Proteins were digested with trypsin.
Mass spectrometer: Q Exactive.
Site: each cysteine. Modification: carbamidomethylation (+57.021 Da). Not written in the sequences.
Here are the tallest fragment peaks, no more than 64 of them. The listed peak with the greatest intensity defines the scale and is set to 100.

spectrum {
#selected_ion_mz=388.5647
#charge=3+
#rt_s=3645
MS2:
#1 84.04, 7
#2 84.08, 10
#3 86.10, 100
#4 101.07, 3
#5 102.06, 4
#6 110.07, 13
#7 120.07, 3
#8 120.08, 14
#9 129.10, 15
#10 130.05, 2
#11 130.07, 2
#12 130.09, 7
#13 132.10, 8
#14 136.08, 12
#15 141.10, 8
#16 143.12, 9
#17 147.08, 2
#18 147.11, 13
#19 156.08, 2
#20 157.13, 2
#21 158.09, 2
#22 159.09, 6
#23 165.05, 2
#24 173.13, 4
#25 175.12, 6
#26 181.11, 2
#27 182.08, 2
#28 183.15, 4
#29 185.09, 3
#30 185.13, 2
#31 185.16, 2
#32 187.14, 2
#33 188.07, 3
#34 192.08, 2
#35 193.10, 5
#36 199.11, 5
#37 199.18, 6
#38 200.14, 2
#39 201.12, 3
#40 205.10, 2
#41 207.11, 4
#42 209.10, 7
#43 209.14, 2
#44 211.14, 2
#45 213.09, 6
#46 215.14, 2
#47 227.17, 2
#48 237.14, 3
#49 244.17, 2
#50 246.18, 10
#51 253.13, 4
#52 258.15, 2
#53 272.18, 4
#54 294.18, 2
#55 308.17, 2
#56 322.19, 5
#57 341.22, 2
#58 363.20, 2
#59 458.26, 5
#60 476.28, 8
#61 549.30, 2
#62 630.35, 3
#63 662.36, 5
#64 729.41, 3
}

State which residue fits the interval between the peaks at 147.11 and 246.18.
The gap amounts to 99.07; the matching residue is valine (V) at residue mass 99.07.

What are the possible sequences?
LLAHVTAPDVK (99%)

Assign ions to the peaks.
{"imm. K-17": 84.08, "imm. L/I": 86.10, "imm. H": 110.07, "y1-18": 129.10, "y1-17": 130.09, "y1": 147.11, "internal-LA-28": 157.13, "internal-VT-28": 173.13, "y3^2": 181.11, "internal-PD-28": 185.09, "internal-LA": 185.13, "a2": 199.18, "internal-VT": 201.12, "internal-AH": 209.10, "internal-HV-28": 209.14, "internal-PD": 213.09, "b2": 227.17, "internal-HV": 237.14, "y2": 246.18, "internal-AHV": 308.17, "internal-LAH": 322.19, "y4": 458.26, "y6": 630.35, "y7": 729.41}

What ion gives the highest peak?
Ion imm. L/I is the peak at m/z 86.10: the immonium ion of leucine or isoleucine.

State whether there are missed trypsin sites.
No, none.

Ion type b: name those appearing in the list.
b2.